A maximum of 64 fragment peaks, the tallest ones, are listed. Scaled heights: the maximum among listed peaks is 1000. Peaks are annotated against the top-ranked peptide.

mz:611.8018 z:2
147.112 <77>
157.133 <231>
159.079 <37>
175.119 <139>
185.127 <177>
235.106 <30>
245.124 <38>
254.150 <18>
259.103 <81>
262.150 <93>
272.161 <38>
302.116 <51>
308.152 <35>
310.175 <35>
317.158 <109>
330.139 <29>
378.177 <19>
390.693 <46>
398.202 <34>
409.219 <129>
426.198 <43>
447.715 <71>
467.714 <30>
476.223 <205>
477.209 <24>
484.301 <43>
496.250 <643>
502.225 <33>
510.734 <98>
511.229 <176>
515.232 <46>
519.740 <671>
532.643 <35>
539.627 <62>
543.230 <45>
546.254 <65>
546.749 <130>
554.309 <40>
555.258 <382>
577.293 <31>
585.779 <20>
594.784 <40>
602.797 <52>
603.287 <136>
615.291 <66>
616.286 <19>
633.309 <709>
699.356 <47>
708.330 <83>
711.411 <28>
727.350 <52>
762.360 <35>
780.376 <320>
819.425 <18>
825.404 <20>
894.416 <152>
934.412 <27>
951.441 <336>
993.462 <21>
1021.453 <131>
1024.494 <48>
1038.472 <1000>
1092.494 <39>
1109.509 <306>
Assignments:
m/z 175.119: y1
m/z 262.150: y2
m/z 409.219: y3
m/z 496.250: y4
m/z 633.309: y5
m/z 317.158: y5++
m/z 780.376: y6
m/z 390.693: y6++
m/z 894.416: y7
m/z 447.715: y7++
m/z 951.441: y8
m/z 476.223: y8++
m/z 1038.472: y9
m/z 519.740: y9++
m/z 1109.509: y10
m/z 555.258: y10++
m/z 185.127: b2
m/z 272.161: b3
m/z 727.350: b7
m/z 245.124: y2-NH3
m/z 616.286: y5-NH3
m/z 308.152: y5-H2O++
m/z 762.360: y6-H2O
m/z 934.412: y8-NH3
m/z 467.714: y8-NH3++
m/z 1021.453: y9-NH3
m/z 510.734: y9-H2O++
m/z 511.229: y9-NH3++
m/z 546.254: y10-H2O++
m/z 546.749: y10-NH3++
m/z 254.150: b3-H2O
m/z 426.198: b5-NH3
m/z 157.133: a2
m/z 699.356: a7
m/z 602.797: precursor-H2O++
m/z 603.287: precursor-NH3++
m/z 235.106: internal SF
m/z 259.103: internal SGN
m/z 330.139: internal ASGN
Putative IDs:
1. LASGNFHSFSR (prob. 99%)
Modifications: none
Elemental formula: C54H79N17O16
Theoretical neutral mass: 1221.5891 Da
Precursor error: -0.0 ppm
Bond coverage: 10 of 10
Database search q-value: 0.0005
Source protein: Alpha,alpha-trehalose-phosphate synthase [UDP-forming] 5 (TPS5, O23617)
Measured neutral mass: 1221.589 Da
Stretches of unproven order: none

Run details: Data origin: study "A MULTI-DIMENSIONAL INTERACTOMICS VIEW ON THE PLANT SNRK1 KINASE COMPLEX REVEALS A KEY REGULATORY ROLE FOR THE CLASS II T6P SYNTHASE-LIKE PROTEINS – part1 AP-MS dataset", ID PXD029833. Species: Arabidopsis thaliana. The digest was prepared with trypsin.